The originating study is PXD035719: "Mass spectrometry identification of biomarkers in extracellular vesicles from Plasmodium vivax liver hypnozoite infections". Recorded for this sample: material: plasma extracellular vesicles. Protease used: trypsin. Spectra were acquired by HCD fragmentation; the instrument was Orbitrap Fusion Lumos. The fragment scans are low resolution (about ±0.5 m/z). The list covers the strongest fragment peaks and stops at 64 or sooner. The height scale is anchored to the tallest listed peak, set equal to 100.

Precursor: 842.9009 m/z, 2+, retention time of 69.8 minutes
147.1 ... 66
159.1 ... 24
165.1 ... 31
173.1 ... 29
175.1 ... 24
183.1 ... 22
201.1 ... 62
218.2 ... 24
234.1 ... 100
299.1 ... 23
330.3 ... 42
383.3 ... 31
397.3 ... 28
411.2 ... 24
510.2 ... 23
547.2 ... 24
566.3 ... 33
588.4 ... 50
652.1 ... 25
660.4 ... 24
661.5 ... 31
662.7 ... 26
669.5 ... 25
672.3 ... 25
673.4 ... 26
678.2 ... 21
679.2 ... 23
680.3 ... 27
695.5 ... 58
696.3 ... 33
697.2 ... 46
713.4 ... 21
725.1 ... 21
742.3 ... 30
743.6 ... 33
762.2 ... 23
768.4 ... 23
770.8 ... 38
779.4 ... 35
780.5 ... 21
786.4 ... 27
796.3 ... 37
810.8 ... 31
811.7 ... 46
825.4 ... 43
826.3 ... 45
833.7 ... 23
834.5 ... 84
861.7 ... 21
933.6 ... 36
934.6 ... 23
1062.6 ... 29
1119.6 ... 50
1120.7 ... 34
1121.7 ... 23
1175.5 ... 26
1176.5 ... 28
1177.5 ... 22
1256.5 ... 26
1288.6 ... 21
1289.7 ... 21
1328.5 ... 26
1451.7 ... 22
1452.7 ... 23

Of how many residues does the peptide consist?
It contains 14 residues.

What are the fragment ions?
234.1,y2
147.1,y1
201.1,b2
695.5,y6
588.4,b10++
1119.6,y10
330.3,b3-H2O
796.3,y7
933.6,y8
1120.7,y10 isotope
566.3,b4
173.1,a2
1062.6,y9
397.3,y3
786.4,y13++
1175.5,b10
669.5,y11++
660.4,y11-H2O++
833.7,p-H2O++
934.6,y8 isotope
510.2,y4
1452.7,b12 isotope
1451.7,b12
183.1,b2-H2O
1289.7,b11 isotope
1288.6,b11

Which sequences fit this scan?
LSFW(+31.99)GEHTGQLYSK
Assignment confidence: 0.90

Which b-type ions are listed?
b2, b4, b10, b11 and b12.